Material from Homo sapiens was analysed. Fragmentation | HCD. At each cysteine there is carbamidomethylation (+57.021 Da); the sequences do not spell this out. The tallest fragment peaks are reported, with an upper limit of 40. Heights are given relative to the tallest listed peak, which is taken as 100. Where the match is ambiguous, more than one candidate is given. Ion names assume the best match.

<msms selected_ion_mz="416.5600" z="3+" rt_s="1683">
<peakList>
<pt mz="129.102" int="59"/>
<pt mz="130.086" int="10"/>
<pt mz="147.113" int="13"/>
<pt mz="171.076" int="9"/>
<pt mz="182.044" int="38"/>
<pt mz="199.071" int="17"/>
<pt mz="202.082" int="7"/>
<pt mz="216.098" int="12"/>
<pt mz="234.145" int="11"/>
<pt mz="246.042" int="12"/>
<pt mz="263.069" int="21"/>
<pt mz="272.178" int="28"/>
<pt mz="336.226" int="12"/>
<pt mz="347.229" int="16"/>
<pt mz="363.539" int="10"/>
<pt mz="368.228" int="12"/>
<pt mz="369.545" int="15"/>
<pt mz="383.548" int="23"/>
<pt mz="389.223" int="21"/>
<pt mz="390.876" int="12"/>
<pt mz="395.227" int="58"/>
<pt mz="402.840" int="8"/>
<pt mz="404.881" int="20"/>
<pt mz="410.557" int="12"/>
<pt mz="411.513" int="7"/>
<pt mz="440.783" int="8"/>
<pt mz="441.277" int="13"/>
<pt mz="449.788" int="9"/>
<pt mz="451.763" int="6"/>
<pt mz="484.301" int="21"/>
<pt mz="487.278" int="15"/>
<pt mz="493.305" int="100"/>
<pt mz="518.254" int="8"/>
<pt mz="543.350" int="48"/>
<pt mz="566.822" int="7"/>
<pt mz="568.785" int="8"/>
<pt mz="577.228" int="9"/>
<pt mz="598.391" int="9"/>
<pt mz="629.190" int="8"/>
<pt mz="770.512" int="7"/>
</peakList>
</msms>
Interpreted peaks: {"493.305": "y9^2", "129.102": "y1-H2O", "395.227": "parent-CH4SO^3", "543.350": "y5", "272.178": "y5^2", "263.069": "b2", "484.301": "y9-H2O^2", "199.071": "b2-CH4SO", "347.229": "y3", "147.113": "y1", "441.277": "y8-NH3^2", "216.098": "internal-SQ", "410.557": "parent-H2O^3", "336.226": "y6^2", "234.145": "y2", "130.086": "y1-NH3", "449.788": "y8^2", "577.228": "b5", "440.783": "y8-H2O^2", "566.822": "y10^2", "770.512": "y7"}
Hits: {"DM(ox)SQVKPVLSK": 0.99}
Modified residues: oxidation on M2; Elemental formula: C53H94N14O18S; Calculated monoisotopic mass: 1246.6591 Da; Precursor error: -0.8 ppm; Cleavages seen: 9 of 10; Neutral mass: 1246.658 Da; Residues the ladder does not order: P7-V8